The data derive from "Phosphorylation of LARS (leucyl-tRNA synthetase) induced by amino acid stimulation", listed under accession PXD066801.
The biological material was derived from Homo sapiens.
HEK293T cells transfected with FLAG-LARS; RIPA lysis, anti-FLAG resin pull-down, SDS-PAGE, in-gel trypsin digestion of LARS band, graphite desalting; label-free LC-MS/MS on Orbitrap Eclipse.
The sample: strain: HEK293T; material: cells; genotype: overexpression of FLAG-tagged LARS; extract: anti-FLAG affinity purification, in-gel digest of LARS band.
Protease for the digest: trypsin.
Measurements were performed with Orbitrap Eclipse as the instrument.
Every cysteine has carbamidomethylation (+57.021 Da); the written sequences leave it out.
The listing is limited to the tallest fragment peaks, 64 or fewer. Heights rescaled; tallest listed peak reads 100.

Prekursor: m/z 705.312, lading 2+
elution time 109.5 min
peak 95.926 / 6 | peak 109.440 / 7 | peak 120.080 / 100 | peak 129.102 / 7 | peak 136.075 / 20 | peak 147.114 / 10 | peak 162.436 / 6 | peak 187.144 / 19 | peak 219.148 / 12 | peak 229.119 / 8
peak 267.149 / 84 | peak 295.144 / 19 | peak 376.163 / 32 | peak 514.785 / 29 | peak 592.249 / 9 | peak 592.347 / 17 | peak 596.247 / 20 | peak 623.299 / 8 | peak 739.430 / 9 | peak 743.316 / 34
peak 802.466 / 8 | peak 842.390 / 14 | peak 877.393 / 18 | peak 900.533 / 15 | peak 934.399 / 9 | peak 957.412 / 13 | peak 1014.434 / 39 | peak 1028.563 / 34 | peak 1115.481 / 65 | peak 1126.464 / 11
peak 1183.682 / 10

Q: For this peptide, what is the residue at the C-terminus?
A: The residue is tyrosine (Y).

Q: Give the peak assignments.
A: 376.163 y3 +HGY, 596.247 y5 +GY, 743.316 y6 +F, 842.390 y7 +V, 957.412 y8 +D, 1014.434 y9 +G, 1115.481 y10 +T, 295.144 b2 +FF, 267.149 a2, 120.080 F immonium, 136.075 Y immonium

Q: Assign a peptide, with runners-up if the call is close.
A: FFTGDVFGYHGY [0.99]

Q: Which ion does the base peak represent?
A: You are looking at F immonium at m/z 120.080, which corresponds to the immonium ion of phenylalanine.

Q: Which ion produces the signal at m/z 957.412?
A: The signal at m/z 957.412 corresponds to y8, namely the last 8 residues (DVFGYHGY), charge 1+.

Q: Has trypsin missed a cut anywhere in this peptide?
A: No missed cleavages.

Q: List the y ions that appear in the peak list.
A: y3, y5, y6, y7, y8, y9 and y10.